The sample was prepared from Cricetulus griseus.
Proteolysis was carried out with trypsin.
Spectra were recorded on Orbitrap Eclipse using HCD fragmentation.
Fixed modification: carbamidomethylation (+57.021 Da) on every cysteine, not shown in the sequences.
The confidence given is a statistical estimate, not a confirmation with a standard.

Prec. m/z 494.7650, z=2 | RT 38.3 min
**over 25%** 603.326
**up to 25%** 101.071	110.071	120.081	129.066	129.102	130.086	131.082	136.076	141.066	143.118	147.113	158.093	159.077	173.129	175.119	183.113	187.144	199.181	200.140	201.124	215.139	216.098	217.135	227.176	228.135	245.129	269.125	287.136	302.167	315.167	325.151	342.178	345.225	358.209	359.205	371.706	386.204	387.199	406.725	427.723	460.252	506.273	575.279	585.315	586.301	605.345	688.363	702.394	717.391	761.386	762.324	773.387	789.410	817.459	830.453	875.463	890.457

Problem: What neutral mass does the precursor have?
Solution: Applying (m/z − 1.00728) × 2 yields 987.515 Da.

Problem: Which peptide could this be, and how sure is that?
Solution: ASQVPFPSR, probability 0.99

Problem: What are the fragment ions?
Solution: imm(Q) 101.071, imm(F) 120.081, a2 131.082, b2-H2O 141.066, y1-NH3 158.093, b2 159.077, y1 175.119, int QV-CO 200.140, int SQ 216.098, int PF-CO 217.135, int QV 228.135, int PF 245.129, b3-H2O 269.125, b3 287.136, y5 2+ 302.167, int SQV 315.167, y3-NH3 342.178, a4 358.209, y3 359.205, b4 386.204, y7-H2O 2+ 406.725, y4 506.273, y5-H2O 585.315, y5-NH3 586.301, y5 603.326, y6 702.394, y7 830.453